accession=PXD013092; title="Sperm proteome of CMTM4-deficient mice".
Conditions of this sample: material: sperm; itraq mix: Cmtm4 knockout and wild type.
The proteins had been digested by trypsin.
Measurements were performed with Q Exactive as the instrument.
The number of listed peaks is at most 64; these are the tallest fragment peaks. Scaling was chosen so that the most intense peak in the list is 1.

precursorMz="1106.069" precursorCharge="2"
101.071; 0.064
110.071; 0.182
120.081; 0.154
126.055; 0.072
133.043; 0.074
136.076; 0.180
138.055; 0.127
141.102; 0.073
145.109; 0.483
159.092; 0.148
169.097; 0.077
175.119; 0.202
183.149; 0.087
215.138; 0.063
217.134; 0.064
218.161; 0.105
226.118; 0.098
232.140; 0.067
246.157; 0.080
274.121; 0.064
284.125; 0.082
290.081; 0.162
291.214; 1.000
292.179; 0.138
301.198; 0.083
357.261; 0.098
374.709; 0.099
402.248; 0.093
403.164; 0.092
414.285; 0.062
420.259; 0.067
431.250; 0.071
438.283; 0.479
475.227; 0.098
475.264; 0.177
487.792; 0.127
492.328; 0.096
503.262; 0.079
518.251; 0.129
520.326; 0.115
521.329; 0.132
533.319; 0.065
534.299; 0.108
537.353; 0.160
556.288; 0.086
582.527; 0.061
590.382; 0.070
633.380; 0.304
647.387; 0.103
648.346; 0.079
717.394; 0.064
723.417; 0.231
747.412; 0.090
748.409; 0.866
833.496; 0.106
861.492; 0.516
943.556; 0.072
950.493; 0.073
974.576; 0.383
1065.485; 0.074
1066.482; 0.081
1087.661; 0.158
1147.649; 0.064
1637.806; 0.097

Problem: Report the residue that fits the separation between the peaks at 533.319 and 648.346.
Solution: Gap: 115.027 | Match: aspartate (D) | Residue mass: 115.027

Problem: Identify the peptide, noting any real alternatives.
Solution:
#1 [iTRAQ4plex]-FLQDC[Carbamidomethyl]QELSLWINEK[iTRAQ4plex]: almost certain, 99%

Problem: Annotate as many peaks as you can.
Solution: imm Q (101.071); imm F (120.081); imm C(cam) (133.043); whole tag (145.109); imm W (159.092); y1 (291.214); b1 (292.179); y2-18 (402.248); y2 (420.259); b3 (533.319); y3 (534.299); y4 (647.387); b4 (648.346); b7 (1065.485); b7 iso1 (1066.482)

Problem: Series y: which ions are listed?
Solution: y1, y2, y3 and y4.

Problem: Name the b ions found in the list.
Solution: b1, b3, b4 and b7.